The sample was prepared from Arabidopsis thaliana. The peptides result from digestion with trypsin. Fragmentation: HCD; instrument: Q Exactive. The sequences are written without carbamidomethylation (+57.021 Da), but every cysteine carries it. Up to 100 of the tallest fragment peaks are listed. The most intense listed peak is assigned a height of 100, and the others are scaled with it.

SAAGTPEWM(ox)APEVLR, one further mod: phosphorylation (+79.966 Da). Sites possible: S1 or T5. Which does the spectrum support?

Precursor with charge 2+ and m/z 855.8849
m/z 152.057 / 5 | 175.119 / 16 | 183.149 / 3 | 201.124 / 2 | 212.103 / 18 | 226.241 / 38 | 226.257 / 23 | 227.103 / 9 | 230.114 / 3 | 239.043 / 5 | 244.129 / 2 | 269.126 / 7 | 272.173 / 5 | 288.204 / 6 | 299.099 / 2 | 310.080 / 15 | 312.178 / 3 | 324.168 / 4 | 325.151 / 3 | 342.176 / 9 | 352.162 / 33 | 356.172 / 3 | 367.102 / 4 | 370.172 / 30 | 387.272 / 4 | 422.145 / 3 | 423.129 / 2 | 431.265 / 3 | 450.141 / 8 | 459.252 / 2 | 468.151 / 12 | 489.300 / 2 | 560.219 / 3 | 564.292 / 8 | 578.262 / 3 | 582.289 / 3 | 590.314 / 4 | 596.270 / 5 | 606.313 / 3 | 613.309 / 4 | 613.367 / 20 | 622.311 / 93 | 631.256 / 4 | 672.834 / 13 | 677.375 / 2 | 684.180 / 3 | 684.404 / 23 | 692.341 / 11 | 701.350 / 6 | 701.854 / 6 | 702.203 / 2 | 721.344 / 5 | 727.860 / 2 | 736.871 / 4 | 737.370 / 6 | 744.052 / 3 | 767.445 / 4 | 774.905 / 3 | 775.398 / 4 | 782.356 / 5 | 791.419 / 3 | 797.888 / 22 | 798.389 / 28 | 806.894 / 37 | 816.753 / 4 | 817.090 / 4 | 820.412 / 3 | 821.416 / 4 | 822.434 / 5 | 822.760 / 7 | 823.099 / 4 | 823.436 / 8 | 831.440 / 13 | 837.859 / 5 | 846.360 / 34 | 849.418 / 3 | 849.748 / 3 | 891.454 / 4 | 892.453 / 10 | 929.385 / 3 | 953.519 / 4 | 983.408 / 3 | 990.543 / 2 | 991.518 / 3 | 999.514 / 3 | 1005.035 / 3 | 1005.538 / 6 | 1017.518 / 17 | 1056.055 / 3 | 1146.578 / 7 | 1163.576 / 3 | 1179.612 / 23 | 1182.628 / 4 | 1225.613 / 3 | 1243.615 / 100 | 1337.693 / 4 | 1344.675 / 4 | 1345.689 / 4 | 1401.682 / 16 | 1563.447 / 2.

Compatible with b3 at 310.080, y11^2+ at 672.834 and y12 at 1401.682: S1. Not compatible: T5. Answer: S1 (S(ph)AAGTPEWM(ox)APEVLR).

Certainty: 99%
Identified fragments: {"175.119": "y1", "288.204": "y2", "387.272": "y3", "613.367": "y5", "684.404": "y6", "831.440": "y7", "1017.518": "y8", "1243.615": "y10", "622.311": "y10^2+", "1344.675": "y11", "672.834": "y11^2+", "1401.682": "y12", "701.350": "y12^2+", "736.871": "y13^2+", "239.043": "b2", "310.080": "b3", "367.102": "b4", "468.151": "b5", "767.445": "y7-64", "953.519": "y8-64", "999.514": "y8-18", "1179.612": "y10-64", "1225.613": "y10-18", "590.314": "y10-64^2+", "613.309": "y10-18^2+", "1337.693": "y12-64", "692.341": "y12-18^2+", "727.860": "y13-18^2+", "212.103": "b3-98", "269.126": "b4-98", "370.172": "b5-98", "450.141": "b5-18", "596.270": "b7-98", "929.385": "b9-98", "806.894": "prec-98^2+", "227.103": "internal PE", "230.114": "internal AGT", "560.219": "internal PEWM(ox)", "631.256": "internal PEWM(ox)A", "701.854": "y12^2+ isotope", "737.370": "y13^2+ isotope", "1345.689": "y11 isotope"}